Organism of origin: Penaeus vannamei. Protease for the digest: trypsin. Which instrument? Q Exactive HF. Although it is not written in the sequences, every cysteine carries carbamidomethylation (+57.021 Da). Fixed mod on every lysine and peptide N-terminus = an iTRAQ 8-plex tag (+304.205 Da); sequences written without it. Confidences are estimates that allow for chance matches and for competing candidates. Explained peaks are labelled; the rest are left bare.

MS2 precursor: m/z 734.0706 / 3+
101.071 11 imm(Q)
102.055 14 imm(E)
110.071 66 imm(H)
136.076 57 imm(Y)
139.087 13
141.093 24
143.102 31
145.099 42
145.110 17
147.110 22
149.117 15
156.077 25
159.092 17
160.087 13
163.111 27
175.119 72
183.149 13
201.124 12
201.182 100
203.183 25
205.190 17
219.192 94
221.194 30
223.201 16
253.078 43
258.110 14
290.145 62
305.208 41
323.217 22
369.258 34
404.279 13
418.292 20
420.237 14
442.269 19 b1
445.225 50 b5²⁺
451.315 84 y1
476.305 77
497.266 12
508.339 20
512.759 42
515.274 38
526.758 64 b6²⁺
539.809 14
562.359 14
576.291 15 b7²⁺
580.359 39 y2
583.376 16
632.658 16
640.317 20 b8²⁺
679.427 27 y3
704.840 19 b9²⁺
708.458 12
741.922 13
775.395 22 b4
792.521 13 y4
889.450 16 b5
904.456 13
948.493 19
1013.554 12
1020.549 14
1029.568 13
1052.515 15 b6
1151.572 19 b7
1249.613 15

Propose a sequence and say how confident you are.
HFGENYVQELVEK (very high)

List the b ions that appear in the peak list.
b1, b4, b5, b6, b7, b8 and b9.

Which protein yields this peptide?
Pyridoxal phosphate homeostasis protein (C7M84_016656, A0A3R7PG24), residues 78 to 90.

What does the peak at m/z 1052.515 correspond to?
At m/z 1052.515: b6, corresponding to the first 6 residues (HFGENY), charge 1+.

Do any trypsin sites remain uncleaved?
Zero missed sites.